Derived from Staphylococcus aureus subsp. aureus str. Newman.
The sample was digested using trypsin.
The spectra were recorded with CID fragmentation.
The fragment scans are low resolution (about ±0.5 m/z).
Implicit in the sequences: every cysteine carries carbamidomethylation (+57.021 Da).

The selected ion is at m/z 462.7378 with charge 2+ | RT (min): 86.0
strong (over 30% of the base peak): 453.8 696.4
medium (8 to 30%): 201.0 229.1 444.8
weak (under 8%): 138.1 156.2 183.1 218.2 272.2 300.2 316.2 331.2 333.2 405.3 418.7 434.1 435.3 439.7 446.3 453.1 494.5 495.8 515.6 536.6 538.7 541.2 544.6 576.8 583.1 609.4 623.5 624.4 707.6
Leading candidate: DLSDYIAK - confident, 99%
Modified residues: none
Theoretical neutral mass: 923.4600 Da
Explained intensity: 82%
Cleavages seen: 3 of 7
From protein: Uncharacterized protein (NWMN_0710, A0A0H3K7K9)
Residues: 61-68
Species: Staphylococcus aureus
Annotation: 201.0: a(2) or y(2)-NH3 | 229.1: b(2) | 316.2: b(3) | 453.8: precursor-H2O++ | 494.5: y(4) | 609.4: y(5) | 696.4: y(6)